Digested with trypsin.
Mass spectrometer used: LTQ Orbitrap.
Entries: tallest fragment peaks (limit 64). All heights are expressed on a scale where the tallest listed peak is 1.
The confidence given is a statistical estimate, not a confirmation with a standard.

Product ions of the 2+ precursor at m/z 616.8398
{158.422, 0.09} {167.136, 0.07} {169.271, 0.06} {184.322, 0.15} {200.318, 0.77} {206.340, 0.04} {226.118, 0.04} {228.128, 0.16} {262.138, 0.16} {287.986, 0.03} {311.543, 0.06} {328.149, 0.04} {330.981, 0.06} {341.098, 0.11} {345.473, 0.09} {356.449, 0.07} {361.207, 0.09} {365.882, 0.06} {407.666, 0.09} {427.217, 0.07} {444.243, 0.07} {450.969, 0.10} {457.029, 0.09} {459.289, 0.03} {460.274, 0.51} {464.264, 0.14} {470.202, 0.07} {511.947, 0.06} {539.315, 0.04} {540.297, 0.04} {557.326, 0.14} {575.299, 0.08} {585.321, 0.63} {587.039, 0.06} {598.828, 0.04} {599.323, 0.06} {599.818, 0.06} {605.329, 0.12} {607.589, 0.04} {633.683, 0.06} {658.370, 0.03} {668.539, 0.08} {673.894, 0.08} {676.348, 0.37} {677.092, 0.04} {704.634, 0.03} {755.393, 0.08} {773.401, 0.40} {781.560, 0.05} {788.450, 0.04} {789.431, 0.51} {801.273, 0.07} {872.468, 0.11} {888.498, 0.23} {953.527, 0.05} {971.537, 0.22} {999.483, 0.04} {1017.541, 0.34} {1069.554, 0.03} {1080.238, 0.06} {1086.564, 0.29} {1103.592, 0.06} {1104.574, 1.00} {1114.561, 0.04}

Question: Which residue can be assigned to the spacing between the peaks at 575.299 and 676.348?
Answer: The observed gap, 101.049, agrees with the residue mass of threonine (T), 101.048.

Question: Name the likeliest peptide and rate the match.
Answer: KSEVITN(deam)VVN(deam)K
How sure: 99%

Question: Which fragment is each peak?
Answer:
m/z 262.138: y2
m/z 328.149: b3-NH3
m/z 361.207: y3
m/z 427.217: b4-NH3
m/z 444.243: b4
m/z 460.274: y4
m/z 539.315: b5-H2O
m/z 540.297: b5-NH3
m/z 557.326: b5
m/z 575.299: y5
m/z 658.370: b6
m/z 676.348: y6
m/z 755.393: b7-H2O
m/z 773.401: b7
m/z 789.431: y7
m/z 872.468: b8
m/z 888.498: y8
m/z 953.527: b9-H2O
m/z 971.537: b9
m/z 1017.541: y9
m/z 1086.564: b10
m/z 1104.574: y10

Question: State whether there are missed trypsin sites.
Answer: The enzyme failed to cut after K1, giving a count of 1.